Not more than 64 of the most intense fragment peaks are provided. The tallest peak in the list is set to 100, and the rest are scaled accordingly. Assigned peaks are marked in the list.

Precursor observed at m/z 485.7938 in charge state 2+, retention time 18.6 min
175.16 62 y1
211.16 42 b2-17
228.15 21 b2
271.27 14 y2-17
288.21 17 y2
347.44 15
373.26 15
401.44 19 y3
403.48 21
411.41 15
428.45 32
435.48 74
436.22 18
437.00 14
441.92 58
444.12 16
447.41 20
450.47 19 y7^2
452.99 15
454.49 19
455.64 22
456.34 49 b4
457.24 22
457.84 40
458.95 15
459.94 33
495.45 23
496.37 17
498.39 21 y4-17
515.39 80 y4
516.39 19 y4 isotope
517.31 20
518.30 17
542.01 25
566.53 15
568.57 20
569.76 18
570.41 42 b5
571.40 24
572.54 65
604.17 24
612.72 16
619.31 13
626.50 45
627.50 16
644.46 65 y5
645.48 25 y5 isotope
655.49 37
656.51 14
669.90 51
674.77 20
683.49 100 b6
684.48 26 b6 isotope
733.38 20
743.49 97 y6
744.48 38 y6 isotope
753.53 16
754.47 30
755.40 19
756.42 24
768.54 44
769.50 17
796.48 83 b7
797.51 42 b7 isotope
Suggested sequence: ARVENIIR
Certainty: very strong, 99%
Also possible: nothing close
Modifications: none
Chemical formula: C41H75N15O12
Theoretical neutral mass: 969.5720 Da
Precursor mass error: +1.1 ppm
Share of listed intensity explained: 44%
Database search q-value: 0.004
Species: Homo sapiens
Observed mass: 969.573 Da

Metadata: Sample species: Homo sapiens. Recorded for this sample: strain: HEK293 Flp-In T-REx; material: cells; genotype: tetracycline-inducible BirA*-glucocorticoid receptor (wild type GR); treatment: vehicle (ethanol); time: 2 h; temperature: 37 °C (no heat shock); extract: SUMO2/3 immunoprecipitation. The enzyme used for digestion was trypsin. Run on LTQ Orbitrap Elite, fragmented with CID. Fragment m/z values are accurate only to about 0.5.